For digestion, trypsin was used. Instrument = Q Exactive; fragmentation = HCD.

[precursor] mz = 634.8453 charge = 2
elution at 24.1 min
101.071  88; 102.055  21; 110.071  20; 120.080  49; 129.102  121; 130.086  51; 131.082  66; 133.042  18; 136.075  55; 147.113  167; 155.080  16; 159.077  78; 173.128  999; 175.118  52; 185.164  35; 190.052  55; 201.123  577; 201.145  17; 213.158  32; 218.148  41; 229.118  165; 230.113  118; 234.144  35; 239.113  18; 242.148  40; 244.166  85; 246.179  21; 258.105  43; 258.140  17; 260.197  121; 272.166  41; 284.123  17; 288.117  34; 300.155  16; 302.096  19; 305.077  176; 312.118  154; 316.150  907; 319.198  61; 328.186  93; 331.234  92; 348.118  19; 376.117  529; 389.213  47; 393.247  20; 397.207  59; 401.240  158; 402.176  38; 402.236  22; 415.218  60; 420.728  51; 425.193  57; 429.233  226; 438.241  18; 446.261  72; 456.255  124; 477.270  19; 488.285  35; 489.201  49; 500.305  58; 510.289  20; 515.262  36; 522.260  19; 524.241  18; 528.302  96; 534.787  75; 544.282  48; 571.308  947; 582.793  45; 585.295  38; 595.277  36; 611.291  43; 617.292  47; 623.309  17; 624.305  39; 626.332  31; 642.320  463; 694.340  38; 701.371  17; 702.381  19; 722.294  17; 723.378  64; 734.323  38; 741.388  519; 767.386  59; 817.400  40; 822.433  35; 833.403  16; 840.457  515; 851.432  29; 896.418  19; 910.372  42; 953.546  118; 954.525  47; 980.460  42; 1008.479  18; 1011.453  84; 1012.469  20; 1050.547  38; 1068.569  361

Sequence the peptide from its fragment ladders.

Precursor m/z = 634.8453, charge = 2+, neutral mass = 1267.676 Da.

Starting from water plus a proton (19.018), the y series reads from the C-terminus:
y1 147.113: +128.095 = K
y2 218.148: +71.035 = A
y3 319.198: +101.050 = T
y4 456.255: +137.057 = H
y5 585.295: +129.040 = E
y6 642.320: +57.025 = G
y7 741.388: +99.068 = V
y8 840.457: +99.069 = V
y9 953.546: +113.089 = L/I
y10 1068.569: +115.023 = D
Spacing between the final y ion and MH+: 200.11 = a gap consistent with L/I + S, or T + V

b ladder from the N-terminus, baseline proton = 1.007:
b2 201.123: +200.116 = a gap consistent with L/I + S, or T + V
b3 316.150: +115.027 = D
b4 429.233: +113.083 = L/I
b5 528.302: +99.069 = V

Partial sequence: (200.116 Da)DLVVGEHTAK. L is written for L/I.

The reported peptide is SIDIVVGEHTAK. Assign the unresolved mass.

200.116: SI, 200.116 by calculation
Calculated mass 1267.677 Da; observed 1267.676 Da.

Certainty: 0.99
Fragment annotation: imm(E) 102.06, imm(H) 110.07, y_1-H2O 129.10, y_1-NH3 130.09, y_1 147.11, a_2 173.13, IV-CO internal 185.16, b_2 201.12, IV internal 213.16, y_2 218.15, ID internal 229.12, HT internal 239.11, b_3 316.15, y_3 319.20, DIV internal 328.19, a_4 401.24, y_8^2 420.73, b_4 429.23, y_4-H2O 438.24, y_4 456.26, y_9^2 477.27, a_5 500.31, b_5-H2O 510.29, b_5 528.30, y_10^2 534.79, y_5 585.30, y_6-H2O 624.31, prec-NH3^2 626.33, y_6 642.32, y_7-H2O 723.38, y_7 741.39, y_8 840.46, y_9 953.55, y_10-H2O 1050.55, y_10 1068.57